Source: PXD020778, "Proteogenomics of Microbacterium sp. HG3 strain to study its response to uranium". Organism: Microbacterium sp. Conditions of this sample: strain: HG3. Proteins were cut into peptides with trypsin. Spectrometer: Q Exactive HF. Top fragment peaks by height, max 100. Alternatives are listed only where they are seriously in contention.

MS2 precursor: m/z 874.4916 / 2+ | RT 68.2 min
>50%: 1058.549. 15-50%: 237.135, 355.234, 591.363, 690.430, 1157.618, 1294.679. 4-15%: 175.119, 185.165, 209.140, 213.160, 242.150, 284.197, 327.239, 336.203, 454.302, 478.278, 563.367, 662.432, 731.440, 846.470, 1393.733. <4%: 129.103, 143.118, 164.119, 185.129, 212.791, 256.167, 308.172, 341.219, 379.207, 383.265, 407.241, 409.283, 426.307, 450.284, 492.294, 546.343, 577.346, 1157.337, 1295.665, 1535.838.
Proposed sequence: VLAAVHVPDDLSLATAR [0.99]
Modifications: none
Chemical formula: C77H130N22O24
Monoisotopic mass: 1746.9628 Da
Mass error: +3.3 ppm
Matched intensity: 91%
Cleavages seen: 9 of 16
Observed mass: 1746.969 Da
Order not shown by the fragments: V1-L2, P8-D9, L11-A16
Annotation: y10 (1058.549) | b6 (591.363) | y12 (1294.679) | y11 (1157.618) | b7 (690.430) | int(VH) (237.135) | b4 (355.234) | b3 (284.197) | int(VH-CO) (209.140) | y7 (731.440) | a6 (563.367) | y8 (846.470) | b2 (213.160) | b5 (454.302) | int(VHV) (336.203) | y1 (175.119) | a2 (185.165) | a4 (327.239) | int(AAV) (242.150) | a7 (662.432) | int(AVH) (308.172) | int(LAA) (256.167) | int(AVHV) (407.241) | a5 (426.307) | int(AAVH) (379.207) | int(LA) (185.129)